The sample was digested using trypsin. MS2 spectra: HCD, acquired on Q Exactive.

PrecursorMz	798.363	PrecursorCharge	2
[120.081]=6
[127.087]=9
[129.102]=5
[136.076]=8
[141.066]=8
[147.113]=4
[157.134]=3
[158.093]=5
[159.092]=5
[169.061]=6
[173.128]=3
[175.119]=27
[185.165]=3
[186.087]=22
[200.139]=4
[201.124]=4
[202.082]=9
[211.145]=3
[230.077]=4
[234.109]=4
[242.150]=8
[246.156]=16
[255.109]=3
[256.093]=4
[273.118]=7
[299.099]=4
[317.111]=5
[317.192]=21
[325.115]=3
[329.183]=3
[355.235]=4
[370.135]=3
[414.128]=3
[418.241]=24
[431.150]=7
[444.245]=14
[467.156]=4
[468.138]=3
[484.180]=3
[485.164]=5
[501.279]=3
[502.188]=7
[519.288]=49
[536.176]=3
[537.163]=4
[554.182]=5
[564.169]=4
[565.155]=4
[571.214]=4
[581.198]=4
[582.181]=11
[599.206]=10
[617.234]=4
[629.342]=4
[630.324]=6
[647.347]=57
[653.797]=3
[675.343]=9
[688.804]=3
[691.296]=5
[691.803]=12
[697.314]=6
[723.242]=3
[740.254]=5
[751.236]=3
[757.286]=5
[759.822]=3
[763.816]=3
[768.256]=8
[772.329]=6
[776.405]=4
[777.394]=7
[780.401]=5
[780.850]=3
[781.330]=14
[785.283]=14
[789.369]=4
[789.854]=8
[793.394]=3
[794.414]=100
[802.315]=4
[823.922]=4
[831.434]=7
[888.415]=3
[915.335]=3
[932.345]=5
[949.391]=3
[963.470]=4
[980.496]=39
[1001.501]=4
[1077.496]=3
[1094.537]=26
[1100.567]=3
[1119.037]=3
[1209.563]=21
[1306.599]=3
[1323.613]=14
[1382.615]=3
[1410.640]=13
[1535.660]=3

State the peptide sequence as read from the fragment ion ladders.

The precursor appears at m/z 798.363 with charge 2+; its neutral mass is 1594.711 Da.

y ions, from the C-terminus, starting at water plus a proton (19.018):
y1 175.119: +156.101 = R
y2 246.156: +71.037 = A
y3 317.192: +71.036 = A
y4 418.241: +101.049 = T
y5 519.288: +101.047 = T
y6 647.347: +128.059 = Q
y7 794.414: +147.067 = F
y8 980.496: +186.082 = W
y9 1094.537: +114.041 = N
y10 1209.563: +115.026 = D
y11 1323.613: +114.050 = N
y12 1410.640: +87.027 = S
Difference between MH+ and the last y ion: 185.08 = a gap (could be A + N, or G + Q, in either order)

b series, reading in from the N-terminus, initial value a proton (1.007):
b2 186.087: +185.080 = a gap (could be A + N, or G + Q, in either order)
b3 273.118: +87.031 = S
b5 502.188: +229.070 = a gap (could be D + N, in either order)
b7 802.315: +300.127 = a gap (could be H + Y, or N + W, in either order)

Together the steps give [185.080 Da]SNDNWFQTTAAR, with each open stretch written as its mass.

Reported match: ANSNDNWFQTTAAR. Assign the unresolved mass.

AN weighs 185.080, for the gap of 185.080.
The peptide's calculated mass is 1594.712 Da.

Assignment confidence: 99%
Assignments:
ion	m/z
y1	175.119
y2	246.156
y3	317.192
y4	418.241
y5	519.288
y6	647.347
y7	794.414
y8	980.496
y9	1094.537
y10	1209.563
y11	1323.613
y12	1410.640
b2	186.087
b3	273.118
b5	502.188
b7	802.315
y5-H2O	501.279
y6-H2O	629.342
y6-NH3	630.324
y7-H2O	776.405
y7-NH3	777.394
y8-NH3	963.470
y11-NH3²⁺	653.797
y12-NH3²⁺	697.314
b2-NH3	169.061
b3-H2O	255.109
b3-NH3	256.093
b4-NH3	370.135
b5-H2O	484.180
b5-NH3	485.164
b6-NH3	599.206
b7-NH3	785.283
b8-NH3	932.345
a2	158.093
parent-NH3²⁺	789.854
int(NS)	202.082
int(ND)	230.077
int(SND-H2O)	299.099
int(SND)	317.111
int(NSND)	431.150
immonium F	120.081
immonium W	159.092